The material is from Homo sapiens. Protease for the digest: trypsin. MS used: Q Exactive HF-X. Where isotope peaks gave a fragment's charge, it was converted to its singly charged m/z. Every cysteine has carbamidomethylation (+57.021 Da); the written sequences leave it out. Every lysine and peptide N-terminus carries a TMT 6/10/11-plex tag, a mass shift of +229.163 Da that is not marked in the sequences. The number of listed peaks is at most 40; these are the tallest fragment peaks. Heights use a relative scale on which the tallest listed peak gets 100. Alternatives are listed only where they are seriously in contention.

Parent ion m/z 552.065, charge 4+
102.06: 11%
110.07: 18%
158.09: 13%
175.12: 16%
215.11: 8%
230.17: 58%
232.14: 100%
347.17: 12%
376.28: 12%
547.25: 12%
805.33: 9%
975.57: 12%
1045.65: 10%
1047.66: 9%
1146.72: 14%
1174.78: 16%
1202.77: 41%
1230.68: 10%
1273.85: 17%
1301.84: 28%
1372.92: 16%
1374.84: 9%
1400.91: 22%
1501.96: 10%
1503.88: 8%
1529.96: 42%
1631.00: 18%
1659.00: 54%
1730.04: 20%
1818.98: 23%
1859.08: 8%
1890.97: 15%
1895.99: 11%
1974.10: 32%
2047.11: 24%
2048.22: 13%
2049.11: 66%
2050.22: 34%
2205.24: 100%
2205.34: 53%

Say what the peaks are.
y1 175.12; y2 232.14; y3 347.17; y5 547.25; y7 805.33; b4 1202.77; b5 1301.84; b6 1400.91; b7 1529.96; b8 1659.00; b9 1730.04; b10 1859.08; b11 1974.10; y1-NH3 158.09; y2-NH3 215.11; a4 1174.78; a5 1273.85; a6 1372.92; a7 1501.96; a8 1631.00; precursor 2205.24; imm E 102.06; whole tag 230.17

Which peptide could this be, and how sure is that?
EKKEVVEEAEN(deam)GR
ID confidence: 99%
Runners-up: nothing close

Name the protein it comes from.
Prothymosin alpha (PTMA, P06454), residues 19 to 31.

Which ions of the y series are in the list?
y1, y2, y3, y5 and y7.